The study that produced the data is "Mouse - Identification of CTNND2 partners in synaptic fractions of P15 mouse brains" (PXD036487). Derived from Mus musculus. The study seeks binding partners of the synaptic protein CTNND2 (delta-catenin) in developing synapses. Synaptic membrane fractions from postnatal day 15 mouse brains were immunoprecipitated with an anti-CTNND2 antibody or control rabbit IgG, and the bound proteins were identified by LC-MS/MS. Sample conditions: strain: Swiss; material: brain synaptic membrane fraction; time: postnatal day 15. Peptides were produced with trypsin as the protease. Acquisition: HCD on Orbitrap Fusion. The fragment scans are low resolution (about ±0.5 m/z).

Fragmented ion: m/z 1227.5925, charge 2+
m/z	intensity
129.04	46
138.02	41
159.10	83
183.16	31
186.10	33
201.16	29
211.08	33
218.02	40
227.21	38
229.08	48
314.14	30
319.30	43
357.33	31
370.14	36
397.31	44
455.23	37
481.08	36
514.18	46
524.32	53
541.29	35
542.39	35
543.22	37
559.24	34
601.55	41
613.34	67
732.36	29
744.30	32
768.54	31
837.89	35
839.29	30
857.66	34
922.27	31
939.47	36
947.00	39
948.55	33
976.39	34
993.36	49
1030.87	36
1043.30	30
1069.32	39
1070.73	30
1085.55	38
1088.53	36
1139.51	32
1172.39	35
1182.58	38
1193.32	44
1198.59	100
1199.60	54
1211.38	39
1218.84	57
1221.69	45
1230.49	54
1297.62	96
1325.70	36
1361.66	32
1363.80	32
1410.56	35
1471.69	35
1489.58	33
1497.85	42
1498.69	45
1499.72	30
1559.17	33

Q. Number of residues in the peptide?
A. Residues: 23.

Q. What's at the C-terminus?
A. Lysine (K)

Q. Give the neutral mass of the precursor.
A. Applying (m/z − 1.00728) × 2 yields 2453.170 Da.

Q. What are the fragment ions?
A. 159.10 is immonium W | 201.16 is a3 or y2-NH3 | 211.08 is b3-H2O | 218.02 is y2 | 229.08 is b3 | 319.30 is y3 | 559.24 is b6 | 613.34 is y5 | 744.30 is y6 | 839.29 is b9-NH3 | 948.55 is y17 2+ | 1085.55 is y9 | 1139.51 is b12-H2O | 1198.59 is y10 | 1199.60 is y10 isotope | 1218.84 is precursor-H2O 2+ | 1297.62 is y11 | 1497.85 is y13 | 1498.69 is y13 isotope

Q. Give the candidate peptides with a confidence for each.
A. GNGWGSPEATSLVLNNLMYMTAK
Estimated probability: 0.99

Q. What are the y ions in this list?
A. y2, y3, y5, y6, y9, y10, y11, y13 and y17.

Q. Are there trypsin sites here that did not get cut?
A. None.

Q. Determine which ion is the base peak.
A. mz=1198.59; ion=y10; description=the last 10 residues (LNNLMYMTAK), charge 1+